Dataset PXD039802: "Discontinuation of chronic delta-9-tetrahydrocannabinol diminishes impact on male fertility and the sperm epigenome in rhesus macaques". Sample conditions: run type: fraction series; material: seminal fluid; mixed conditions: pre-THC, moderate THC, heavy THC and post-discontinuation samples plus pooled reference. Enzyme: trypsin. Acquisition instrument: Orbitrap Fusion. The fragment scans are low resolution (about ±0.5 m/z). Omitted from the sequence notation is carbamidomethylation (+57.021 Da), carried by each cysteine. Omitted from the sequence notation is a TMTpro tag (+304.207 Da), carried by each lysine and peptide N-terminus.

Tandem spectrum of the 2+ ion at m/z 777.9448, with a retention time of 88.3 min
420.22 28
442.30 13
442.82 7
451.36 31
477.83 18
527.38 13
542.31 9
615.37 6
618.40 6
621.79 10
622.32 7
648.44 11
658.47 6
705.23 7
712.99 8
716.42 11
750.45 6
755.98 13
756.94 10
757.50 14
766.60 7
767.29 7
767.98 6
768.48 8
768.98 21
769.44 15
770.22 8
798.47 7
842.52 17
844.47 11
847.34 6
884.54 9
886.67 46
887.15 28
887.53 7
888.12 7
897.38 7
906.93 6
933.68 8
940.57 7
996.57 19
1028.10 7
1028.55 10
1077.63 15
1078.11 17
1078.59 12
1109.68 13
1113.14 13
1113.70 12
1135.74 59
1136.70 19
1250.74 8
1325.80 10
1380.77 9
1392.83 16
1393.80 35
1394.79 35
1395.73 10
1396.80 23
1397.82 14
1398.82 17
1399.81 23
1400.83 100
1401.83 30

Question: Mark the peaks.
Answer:
mz,ion
658.47,y6
757.50,y7 +V
844.47,y8 +S
1135.74,y11 +GSF
420.22,b1 +D
798.47,b5
897.38,b6 +V
996.57,b7 +V
1109.68,b8 +I
1380.77,b11 +TGL
542.31,y5-NH3
768.98,precursor-H2O++
1136.70,y11 13C

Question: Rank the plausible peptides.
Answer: DGSFSVVITGLR (99%)

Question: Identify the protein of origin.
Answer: Polymeric immunoglobulin receptor (PIGR, F6WY82), residues 305 to 316.

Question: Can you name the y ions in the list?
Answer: y6, y7, y8 and y11.

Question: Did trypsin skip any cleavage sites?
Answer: Missed cleavages: none.